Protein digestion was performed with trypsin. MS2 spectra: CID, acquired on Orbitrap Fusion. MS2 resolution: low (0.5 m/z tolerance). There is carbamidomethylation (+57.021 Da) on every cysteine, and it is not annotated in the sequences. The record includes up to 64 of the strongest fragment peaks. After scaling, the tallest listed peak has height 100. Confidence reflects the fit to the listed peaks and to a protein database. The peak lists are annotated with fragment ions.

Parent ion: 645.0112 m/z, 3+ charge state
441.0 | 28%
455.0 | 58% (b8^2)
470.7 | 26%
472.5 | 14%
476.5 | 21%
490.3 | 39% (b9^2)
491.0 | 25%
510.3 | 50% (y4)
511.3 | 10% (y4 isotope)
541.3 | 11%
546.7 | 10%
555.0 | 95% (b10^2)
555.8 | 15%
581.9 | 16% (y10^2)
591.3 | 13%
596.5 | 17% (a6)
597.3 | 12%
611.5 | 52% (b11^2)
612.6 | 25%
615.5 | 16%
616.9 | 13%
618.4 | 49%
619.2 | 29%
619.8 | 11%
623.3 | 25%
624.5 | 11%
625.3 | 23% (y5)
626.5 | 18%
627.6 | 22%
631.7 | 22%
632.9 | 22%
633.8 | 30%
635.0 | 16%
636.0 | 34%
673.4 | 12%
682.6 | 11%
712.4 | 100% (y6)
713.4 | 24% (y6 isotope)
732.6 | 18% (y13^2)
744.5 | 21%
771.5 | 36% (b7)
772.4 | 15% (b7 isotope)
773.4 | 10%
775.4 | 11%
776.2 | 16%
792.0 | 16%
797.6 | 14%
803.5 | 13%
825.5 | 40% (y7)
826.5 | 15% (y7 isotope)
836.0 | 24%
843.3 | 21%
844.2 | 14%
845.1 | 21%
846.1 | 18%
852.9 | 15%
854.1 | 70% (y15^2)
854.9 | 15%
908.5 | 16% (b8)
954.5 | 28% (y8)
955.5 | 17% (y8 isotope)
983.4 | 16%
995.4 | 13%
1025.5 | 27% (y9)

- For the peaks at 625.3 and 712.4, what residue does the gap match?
  The residue mass of serine (S) is 87.0, which matches the gap of 87.1.

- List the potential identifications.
  LISRPGFHAELSDYTAR (confident, 99%)

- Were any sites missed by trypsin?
  No, none.

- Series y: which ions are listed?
  y4, y5, y6, y7, y8, y9, y10, y13 and y15.

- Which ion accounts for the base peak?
  mz=712.4; ion=y6; description=the last 6 residues (SDYTAR), charge 1+

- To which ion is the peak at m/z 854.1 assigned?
  m/z: 854.1 | Ion: y15^2 | Description: the last 15 residues (SRPGFHAELSDYTAR), charge 2+